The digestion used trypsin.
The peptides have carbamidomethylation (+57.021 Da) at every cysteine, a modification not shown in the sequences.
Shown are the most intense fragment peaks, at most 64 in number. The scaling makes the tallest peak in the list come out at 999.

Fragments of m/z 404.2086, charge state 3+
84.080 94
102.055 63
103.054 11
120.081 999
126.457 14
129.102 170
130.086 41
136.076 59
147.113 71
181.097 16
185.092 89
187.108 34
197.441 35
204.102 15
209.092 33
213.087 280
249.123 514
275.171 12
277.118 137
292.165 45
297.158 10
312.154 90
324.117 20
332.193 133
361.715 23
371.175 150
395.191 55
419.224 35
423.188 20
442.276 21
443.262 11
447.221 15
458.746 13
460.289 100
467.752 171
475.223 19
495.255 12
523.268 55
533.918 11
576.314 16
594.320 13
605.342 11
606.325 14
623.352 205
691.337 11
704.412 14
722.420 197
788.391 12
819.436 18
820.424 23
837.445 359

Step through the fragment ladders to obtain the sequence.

A precursor at m/z 404.2086 with charge 3+ means a neutral mass of 1209.604 Da.

y series, read from the C-terminus, beginning at water plus a proton (19.018):
y1 147.113: +128.095 = K
y2 275.171: +128.058 = Q
y3 332.193: +57.022 = G
y4 460.289: +128.096 = K
y5 623.352: +163.063 = Y
y6 722.420: +99.068 = V
y7 837.445: +115.025 = D
The gap from the last y ion to the whole peptide (MH+) is 373.17, which corresponds to a gap, not read here

Sequence with mass gaps: <gap 373.17>DVYKGQK.

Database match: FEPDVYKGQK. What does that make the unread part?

The gap of 373.17 is FEP, calculated 373.164.
Peptide mass: 1209.603 Da (calculated).

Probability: 99%
Labelled peaks: y(1) 147.113, y(2) 275.171, y(3) 332.193, y(4) 460.289, y(5) 623.352, y(6) 722.420, y(6)++ 361.715, y(7) 837.445, y(7)++ 419.224, y(8)++ 467.752, b(2) 277.118, y(1)-H2O 129.102, y(1)-NH3 130.086, y(4)-H2O 442.276, y(4)-NH3 443.262, y(5)-NH3 606.325, y(7)-H2O 819.436, y(7)-NH3 820.424, y(8)-H2O++ 458.746, y(9)-H2O++ 523.268, a(2) 249.123, internal PD-CO 185.092, internal PD 213.087, internal YK 292.165, internal PDV 312.154, imm(K-NH3) 84.080, imm(E) 102.055, imm(F) 120.081, imm(Y) 136.076